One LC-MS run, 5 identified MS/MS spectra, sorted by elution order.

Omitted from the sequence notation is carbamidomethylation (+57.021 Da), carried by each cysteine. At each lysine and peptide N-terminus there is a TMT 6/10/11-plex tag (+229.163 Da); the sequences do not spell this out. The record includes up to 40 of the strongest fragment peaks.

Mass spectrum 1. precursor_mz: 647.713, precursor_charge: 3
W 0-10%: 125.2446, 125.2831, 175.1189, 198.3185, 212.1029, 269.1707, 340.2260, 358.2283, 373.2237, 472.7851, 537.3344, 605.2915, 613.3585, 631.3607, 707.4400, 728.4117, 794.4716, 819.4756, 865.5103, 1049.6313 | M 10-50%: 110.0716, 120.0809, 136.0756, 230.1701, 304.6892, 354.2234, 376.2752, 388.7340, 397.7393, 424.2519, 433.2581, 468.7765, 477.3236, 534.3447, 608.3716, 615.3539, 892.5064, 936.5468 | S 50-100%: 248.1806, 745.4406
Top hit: GHIAVSAAIFPNGTK
ID confidence: almost certain, 99%
Next best: none
Residues whose order the peaks leave open: G1-H2, P11-N12
Peak labels:
745.4406,y_5
424.2519,b_2
230.1701,intact tag
388.7340,b_6-H2O^2
376.2752,y_1
120.0809,imm(F)
110.0716,imm(H)
354.2234,b_5^2
304.6892,b_4^2
936.5468,b_8
397.7393,b_6^2
608.3716,b_4
534.3447,y_3
477.3236,y_2
433.2581,b_7^2
468.7765,b_8^2
892.5064,y_6
537.3344,b_3
707.4400,b_5
865.5103,b_7
373.2237,y_5^2
269.1707,b_3^2
1049.6313,b_9
212.1029,PN internal
728.4117,y_5-NH3
631.3607,y_4-NH3
794.4716,b_6

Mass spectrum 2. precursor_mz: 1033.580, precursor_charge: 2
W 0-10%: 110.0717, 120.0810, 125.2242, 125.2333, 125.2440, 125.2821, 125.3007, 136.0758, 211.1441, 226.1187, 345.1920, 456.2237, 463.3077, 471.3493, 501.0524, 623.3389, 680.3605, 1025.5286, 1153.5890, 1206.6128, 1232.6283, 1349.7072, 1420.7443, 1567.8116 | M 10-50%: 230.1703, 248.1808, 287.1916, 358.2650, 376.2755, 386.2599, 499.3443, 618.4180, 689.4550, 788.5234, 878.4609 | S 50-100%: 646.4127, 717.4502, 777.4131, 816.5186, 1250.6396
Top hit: GVLFAVPGAFTPGCSK
ID confidence: almost certain, 99%
Next best: none
Residues whose order the peaks leave open: G8-A9
Peak labels:
717.4502,b_5
777.4131,y_5
1250.6396,y_10
816.5186,b_6
646.4127,b_4
499.3443,b_3
386.2599,b_2
230.1703,intact tag
358.2650,a_2
788.5234,a_6
878.4609,y_6
376.2755,y_1
287.1916,b_1
689.4550,a_5
618.4180,a_4
463.3077,y_2
1025.5286,y_7
471.3493,a_3
1153.5890,y_9
1349.7072,y_11
623.3389,y_3
120.0810,imm(F)
1232.6283,y_10-H2O
1420.7443,y_12
226.1187,PGA internal
680.3605,y_4
1567.8116,y_13

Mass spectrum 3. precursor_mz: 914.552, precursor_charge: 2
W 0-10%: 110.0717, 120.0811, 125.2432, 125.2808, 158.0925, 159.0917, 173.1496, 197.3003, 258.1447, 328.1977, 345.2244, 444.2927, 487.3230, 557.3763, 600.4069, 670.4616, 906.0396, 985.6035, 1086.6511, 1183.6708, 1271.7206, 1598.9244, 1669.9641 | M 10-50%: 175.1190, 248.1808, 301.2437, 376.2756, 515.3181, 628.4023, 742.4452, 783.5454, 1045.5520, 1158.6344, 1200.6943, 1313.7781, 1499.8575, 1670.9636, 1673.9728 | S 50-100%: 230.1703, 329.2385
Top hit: VWINTSDIILVGLR
ID confidence: almost certain, 99%
Next best: none
Residues whose order the peaks leave open: S6-D7, G12-L13
Peak labels:
230.1703,intact tag
329.2385,b_1
301.2437,a_1
515.3181,b_2
783.5454,y_7
1045.5520,b_7
1499.8575,y_13
1200.6943,y_11
175.1190,y_1
1313.7781,y_12
628.4023,b_3
1158.6344,b_8
742.4452,b_4
1086.6511,y_10
487.3230,a_2
1271.7206,b_9
985.6035,y_9
906.0396,parent-NH3^2
345.2244,y_3
159.0917,imm(W)
557.3763,y_5
444.2927,y_4
158.0925,y_1-NH3
328.1977,y_3-NH3
670.4616,y_6
600.4069,a_3
1183.6708,y_11-NH3

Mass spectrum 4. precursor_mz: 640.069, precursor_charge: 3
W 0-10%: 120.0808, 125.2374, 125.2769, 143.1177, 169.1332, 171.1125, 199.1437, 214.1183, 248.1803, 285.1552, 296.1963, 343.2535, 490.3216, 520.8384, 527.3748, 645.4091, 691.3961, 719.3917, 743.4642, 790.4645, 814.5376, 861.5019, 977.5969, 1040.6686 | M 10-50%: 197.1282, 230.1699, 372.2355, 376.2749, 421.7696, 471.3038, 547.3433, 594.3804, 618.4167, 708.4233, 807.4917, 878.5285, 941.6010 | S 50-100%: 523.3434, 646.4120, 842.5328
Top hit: LFGVPVVVAVNAFK
ID confidence: almost certain, 99%
Next best: none
Residues whose order the peaks leave open: none
Peak labels:
646.4120,b_4
842.5328,b_6
523.3434,y_2
941.6010,b_7
708.4233,y_4
376.2749,y_1
594.3804,y_3
230.1699,intact tag
547.3433,b_3
807.4917,y_5
618.4167,a_4
197.1282,VP internal
878.5285,y_6
296.1963,VPV internal
691.3961,y_4-NH3
169.1332,VP-CO internal
343.2535,b_1
790.4645,y_5-NH3
120.0808,imm(F)
814.5376,a_6
143.1177,VA-CO internal
490.3216,b_2
285.1552,AVN internal
861.5019,y_6-NH3
214.1183,VN internal
171.1125,VA internal
199.1437,VV internal
743.4642,b_5
1040.6686,b_8
977.5969,y_7

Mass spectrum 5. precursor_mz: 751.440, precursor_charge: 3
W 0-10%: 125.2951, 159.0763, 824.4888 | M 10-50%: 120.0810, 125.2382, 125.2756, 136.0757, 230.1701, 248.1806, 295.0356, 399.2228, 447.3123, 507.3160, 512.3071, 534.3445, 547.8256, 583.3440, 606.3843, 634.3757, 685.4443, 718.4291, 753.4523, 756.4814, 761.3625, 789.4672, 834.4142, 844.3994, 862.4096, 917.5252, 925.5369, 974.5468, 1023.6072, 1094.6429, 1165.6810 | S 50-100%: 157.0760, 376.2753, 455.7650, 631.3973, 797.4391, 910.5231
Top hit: YVAAYLLAALGGAASPSAK
ID confidence: almost certain, 99%
Next best: none
Residues whose order the peaks leave open: Y1-A4, G12-A13
Peak labels:
910.5231,b_6
631.3973,y_4
797.4391,b_5
376.2753,y_1
230.1701,intact tag
718.4291,y_5
136.0757,imm(Y)
634.3757,b_4
789.4672,y_6
974.5468,y_9
1023.6072,b_7
606.3843,a_4
534.3445,y_3
447.3123,y_2
1094.6429,b_8
1165.6810,b_9
917.5252,y_8
159.0763,AS internal

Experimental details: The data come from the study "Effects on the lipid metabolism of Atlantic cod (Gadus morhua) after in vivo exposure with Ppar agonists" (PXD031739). The sample was obtained from Gadus morhua. Sample details: material: liver. The digesting enzyme was trypsin. Instrument and fragmentation method: Q Exactive, HCD.